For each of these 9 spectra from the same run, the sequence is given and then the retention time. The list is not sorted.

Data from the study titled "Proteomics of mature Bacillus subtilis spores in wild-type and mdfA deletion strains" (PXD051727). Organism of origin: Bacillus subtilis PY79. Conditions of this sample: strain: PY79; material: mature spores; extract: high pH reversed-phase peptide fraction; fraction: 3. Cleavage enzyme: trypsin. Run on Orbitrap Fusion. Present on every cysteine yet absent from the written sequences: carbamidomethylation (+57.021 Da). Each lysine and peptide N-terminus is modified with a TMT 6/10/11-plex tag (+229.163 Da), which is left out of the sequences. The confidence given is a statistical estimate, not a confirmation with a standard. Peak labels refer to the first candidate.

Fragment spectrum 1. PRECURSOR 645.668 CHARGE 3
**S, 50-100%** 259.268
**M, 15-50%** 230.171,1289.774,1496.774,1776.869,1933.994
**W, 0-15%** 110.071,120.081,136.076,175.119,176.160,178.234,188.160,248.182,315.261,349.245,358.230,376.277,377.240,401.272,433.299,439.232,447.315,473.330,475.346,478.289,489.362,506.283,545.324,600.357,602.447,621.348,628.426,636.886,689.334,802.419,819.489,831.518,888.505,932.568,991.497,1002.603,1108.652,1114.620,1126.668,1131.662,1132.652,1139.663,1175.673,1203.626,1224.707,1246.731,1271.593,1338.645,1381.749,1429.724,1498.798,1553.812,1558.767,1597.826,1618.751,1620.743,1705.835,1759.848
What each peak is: y1 at 175.119; y3 at 439.232; y7 at 1203.626; y9 at 1429.724; y10 at 1558.767; b1 at 377.240; b2 at 506.283; b5^2 at 545.324; b7 at 1381.749; b8 at 1496.774; b9 at 1597.826; a1 at 349.245; a2 at 478.289; imm. F at 120.081; imm. Y at 136.076; intact tag at 230.171
Proposed sequence: FEPEKYEDTYR 0.99
Eluted at 48.6 min

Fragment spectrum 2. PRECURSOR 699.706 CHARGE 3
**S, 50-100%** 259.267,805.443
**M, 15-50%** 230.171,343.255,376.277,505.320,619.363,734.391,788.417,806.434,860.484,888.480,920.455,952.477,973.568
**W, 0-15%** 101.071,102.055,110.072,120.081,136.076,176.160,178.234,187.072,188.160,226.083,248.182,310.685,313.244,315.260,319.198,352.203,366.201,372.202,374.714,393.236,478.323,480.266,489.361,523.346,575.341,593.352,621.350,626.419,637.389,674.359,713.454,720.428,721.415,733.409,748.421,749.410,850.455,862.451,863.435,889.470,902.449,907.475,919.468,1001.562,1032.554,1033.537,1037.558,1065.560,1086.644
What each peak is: y1 at 376.277; y2 at 505.320; y3 at 619.363; y4 at 733.409; y5 at 862.451; y6 at 919.468; y7 at 1032.554; b1 at 343.255; b4 at 748.421; b5 at 805.443; b6 at 952.477; b7 at 1065.560; y6-NH3 at 902.449; b5-NH3 at 788.417; b6-CH4SO at 888.480; b7-CH4SO at 1001.562; a1 at 315.260; a2 at 478.323; a4 at 720.428; internal GE at 187.072; imm. Q at 101.071; imm. E at 102.055; imm. Y at 136.076; intact tag at 230.171
Proposed sequence: LYNQGM[+15.9949]ILGENNEK 0.99
Eluted at 61.2 min

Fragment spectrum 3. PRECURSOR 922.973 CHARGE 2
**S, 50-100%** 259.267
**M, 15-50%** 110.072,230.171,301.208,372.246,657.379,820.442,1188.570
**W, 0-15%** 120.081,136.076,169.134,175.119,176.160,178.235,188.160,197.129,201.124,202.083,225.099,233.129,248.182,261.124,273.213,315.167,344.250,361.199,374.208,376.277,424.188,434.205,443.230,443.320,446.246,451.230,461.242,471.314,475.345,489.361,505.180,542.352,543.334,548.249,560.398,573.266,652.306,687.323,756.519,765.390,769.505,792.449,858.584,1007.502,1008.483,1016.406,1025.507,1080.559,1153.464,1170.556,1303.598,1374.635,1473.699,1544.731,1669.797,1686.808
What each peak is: y1 at 175.119; y3 at 451.230; y5 at 652.306; y6 at 765.390; y8 at 1025.507; y9 at 1188.570; y10 at 1303.598; y11 at 1374.635; y12 at 1473.699; y13 at 1544.731; b1 at 301.208; b2 at 372.246; b3 at 471.314; b4 at 542.352; b5 at 657.379; b6 at 820.442; b8 at 1080.559; y3-NH3 at 434.205; y4-NH3 at 548.249; y8-H2O at 1007.502; y8-NH3 at 1008.483; y9-H2O at 1170.556; a1 at 273.213; a2 at 344.250; a3 at 443.320; a6 at 792.449; internal LS at 201.124; internal SN at 202.083; internal YP-CO at 233.129; internal YP at 261.124; internal LSN at 315.167; internal PYL at 374.208; internal YPY at 424.188; internal PYLS at 461.242; imm. F at 120.081; imm. Y at 136.076; intact tag at 230.171
Proposed sequence: AAVADYPYLSNFER 0.99
Eluted at 79.3 min

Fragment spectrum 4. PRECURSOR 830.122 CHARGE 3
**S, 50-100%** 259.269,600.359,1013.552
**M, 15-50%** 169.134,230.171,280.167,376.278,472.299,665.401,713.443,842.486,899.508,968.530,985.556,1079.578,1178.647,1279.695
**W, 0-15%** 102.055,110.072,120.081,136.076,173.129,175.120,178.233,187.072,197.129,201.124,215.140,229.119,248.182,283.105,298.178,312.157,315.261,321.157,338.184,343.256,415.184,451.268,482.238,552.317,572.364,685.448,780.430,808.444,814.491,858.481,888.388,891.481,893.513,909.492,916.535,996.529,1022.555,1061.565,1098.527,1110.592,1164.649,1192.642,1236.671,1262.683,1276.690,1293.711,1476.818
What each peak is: y1 at 175.120; y2 at 338.184; y3 at 451.268; y4 at 552.317; y5 at 665.401; y6 at 780.430; y7 at 893.513; y8 at 1022.555; y9 at 1079.578; y10 at 1178.647; y11 at 1279.695; b1 at 343.256; b2 at 472.299; b3 at 600.359; b4 at 713.443; b5 at 842.486; b6 at 899.508; b7 at 1013.552; y2-NH3 at 321.157; y9-H2O at 1061.565; b7-NH3 at 996.529; b9-NH3 at 1192.642; a1 at 315.261; a3 at 572.364; a4 at 685.448; a5 at 814.491; a7 at 985.556; internal PV-CO at 169.134; internal VT-CO at 173.129; internal EG at 187.072; internal PV at 197.129; internal VT at 201.124; internal IT at 215.140; internal ID at 229.119; internal PVT-H2O at 280.167; internal PVT at 298.178; internal GEID at 415.184; imm. E at 102.055; imm. Y at 136.076; intact tag at 230.171
Proposed sequence: IEQIEGNPVTVGEIDITLYR 0.99
Eluted at 95.2 min

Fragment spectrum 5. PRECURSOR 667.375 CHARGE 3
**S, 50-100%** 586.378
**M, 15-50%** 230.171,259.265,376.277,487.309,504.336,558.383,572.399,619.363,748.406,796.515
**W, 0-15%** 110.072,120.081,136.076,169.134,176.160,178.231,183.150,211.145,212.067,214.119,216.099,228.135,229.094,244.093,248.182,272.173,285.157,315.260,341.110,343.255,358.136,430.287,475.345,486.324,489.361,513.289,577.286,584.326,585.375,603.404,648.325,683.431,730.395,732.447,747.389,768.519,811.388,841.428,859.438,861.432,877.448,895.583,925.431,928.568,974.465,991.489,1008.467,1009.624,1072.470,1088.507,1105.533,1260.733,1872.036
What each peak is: y1 at 376.277; y2 at 504.336; y3 at 619.363; y4 at 748.406; y5 at 877.448; y6 at 991.489; y7 at 1105.533; b1 at 343.255; b2 at 430.287; b3 at 487.309; b4 at 586.378; b5 at 683.431; b6 at 796.515; b7 at 895.583; b8 at 1009.624; y2-H2O at 486.324; y4-H2O at 730.395; y5-H2O at 859.438; y6-NH3 at 974.465; y7-NH3 at 1088.507; a1 at 315.260; a4 at 558.383; a6 at 768.519; internal PI-CO at 183.150; internal PI at 211.145; internal VN at 214.119; internal NE-CO at 216.099; internal NN at 229.094; internal NE at 244.093; internal NNE at 358.136; intact tag at 230.171
Proposed sequence: ISGVPIVNNEEDQK 0.99
Eluted at 122.0 min

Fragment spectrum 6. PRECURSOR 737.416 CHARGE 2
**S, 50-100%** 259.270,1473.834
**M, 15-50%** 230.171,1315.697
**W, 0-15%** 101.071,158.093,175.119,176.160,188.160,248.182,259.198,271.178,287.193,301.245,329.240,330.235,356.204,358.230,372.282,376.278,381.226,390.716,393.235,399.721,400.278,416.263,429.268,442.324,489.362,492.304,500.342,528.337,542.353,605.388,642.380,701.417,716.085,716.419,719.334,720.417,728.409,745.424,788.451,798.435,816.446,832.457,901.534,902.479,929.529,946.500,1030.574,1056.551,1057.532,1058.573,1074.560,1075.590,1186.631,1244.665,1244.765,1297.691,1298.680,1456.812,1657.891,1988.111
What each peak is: y1 at 175.119; y3 at 416.263; y6 at 745.424; y7 at 832.457; y8 at 946.500; y9 at 1074.560; b1 at 287.193; b2 at 400.278; b3 at 528.337; b4 at 642.380; b6 at 816.446; b7 at 929.529; b8 at 1058.573; b9 at 1186.631; y1-NH3 at 158.093; y2-NH3 at 271.178; y9-H2O at 1056.551; y9-NH3 at 1057.532; b6-H2O at 798.435; a1 at 259.198; a2 at 372.282; a3 at 500.342; a6 at 788.451; a7 at 901.534; a8 at 1030.574; parent-H2O^2 at 728.409; parent at 1473.834; imm. Q at 101.071; intact tag at 230.171
Proposed sequence: GIQNSSIEQIR 0.99
Eluted at 40.7 min

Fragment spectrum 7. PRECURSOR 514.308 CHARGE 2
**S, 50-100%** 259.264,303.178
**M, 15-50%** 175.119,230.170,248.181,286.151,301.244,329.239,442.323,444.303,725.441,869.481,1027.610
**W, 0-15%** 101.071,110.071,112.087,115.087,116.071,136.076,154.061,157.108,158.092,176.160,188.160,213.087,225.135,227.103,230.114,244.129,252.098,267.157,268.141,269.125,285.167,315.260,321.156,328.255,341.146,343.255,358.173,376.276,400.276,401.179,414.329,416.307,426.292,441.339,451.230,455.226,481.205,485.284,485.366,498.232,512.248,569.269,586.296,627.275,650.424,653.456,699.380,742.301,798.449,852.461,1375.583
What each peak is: y1 at 175.119; y2 at 303.178; y5 at 586.296; y6 at 699.380; b1 at 329.239; b2 at 442.323; b5 at 725.441; y1-H2O at 157.108; y1-NH3 at 158.092; y2-H2O at 285.167; y2-NH3 at 286.151; y3-NH3 at 401.179; y4-NH3 at 498.232; y5-NH3 at 569.269; a1 at 301.244; a2 at 414.329; a3 at 485.366; parent at 1027.610; internal PD at 213.087; internal PDQ at 341.146; imm. Q at 101.071; imm. R-NH3 at 112.087; intact tag at 230.170
Proposed sequence: VIAPDQR 0.98
Eluted at 25.2 min

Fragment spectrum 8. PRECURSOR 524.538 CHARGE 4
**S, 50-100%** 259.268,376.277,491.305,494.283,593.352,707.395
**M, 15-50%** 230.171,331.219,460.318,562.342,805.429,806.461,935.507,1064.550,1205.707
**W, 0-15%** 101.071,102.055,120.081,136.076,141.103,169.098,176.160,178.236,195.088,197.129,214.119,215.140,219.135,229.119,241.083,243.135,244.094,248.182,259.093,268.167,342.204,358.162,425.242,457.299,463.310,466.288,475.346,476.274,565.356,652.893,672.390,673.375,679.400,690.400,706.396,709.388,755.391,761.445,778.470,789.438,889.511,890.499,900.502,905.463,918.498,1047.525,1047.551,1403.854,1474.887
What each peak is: y1 at 376.277; y2 at 491.305; y3 at 562.342; y4 at 690.400; y5 at 805.429; b1 at 331.219; b2 at 494.283; b3 at 593.352; b4 at 707.395; b5 at 806.461; b6 at 935.507; b7 at 1064.550; y4-H2O at 672.390; y4-NH3 at 673.375; y6-H2O at 900.502; b2-H2O at 476.274; b5-NH3 at 789.438; b7-NH3 at 1047.525; a2 at 466.288; a3 at 565.356; a4 at 679.400; a5 at 778.470; internal VN at 214.119; internal EI-CO at 215.140; internal VE at 229.119; internal EE-H2O at 241.083; internal EI at 243.135; internal DQ at 244.094; internal EE at 259.093; internal ILD at 342.204; internal VEE at 358.162; imm. Q at 101.071; imm. E at 102.055; imm. Y at 136.076; intact tag at 230.171
Proposed sequence: TYVNVEEILDQADK 0.99
Eluted at 92.9 min

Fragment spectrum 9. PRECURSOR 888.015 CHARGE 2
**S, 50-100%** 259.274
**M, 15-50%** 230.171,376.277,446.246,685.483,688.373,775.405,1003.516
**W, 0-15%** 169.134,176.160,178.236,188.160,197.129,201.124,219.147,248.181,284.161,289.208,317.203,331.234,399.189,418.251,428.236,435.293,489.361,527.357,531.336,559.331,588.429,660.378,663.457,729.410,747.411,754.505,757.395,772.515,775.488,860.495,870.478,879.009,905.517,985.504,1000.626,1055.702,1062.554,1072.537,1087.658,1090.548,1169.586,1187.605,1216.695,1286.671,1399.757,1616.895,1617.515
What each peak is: y1 at 376.277; y2 at 489.361; y3 at 588.429; y4 at 685.483; y5 at 772.515; y7 at 1000.626; y8 at 1087.658; y9 at 1216.695; b1 at 317.203; b2 at 446.246; b3 at 559.331; b4 at 688.373; b5 at 775.405; b7 at 1003.516; b8 at 1090.548; b9 at 1187.605; b10 at 1286.671; b11 at 1399.757; y5-H2O at 754.505; b2-H2O at 428.236; b5-H2O at 757.395; b6-H2O at 870.478; b7-H2O at 985.504; b8-H2O at 1072.537; b9-H2O at 1169.586; a1 at 289.208; a2 at 418.251; a3 at 531.336; a4 at 660.378; a5 at 747.411; a8 at 1062.554; parent-H2O^2 at 879.009; internal PV-CO at 169.134; internal PV at 197.129; internal SI at 201.124; internal SPV at 284.161; internal DSPV at 399.189; intact tag at 230.171
Proposed sequence: SELESIDSPVIK 0.99
Eluted at 68.7 min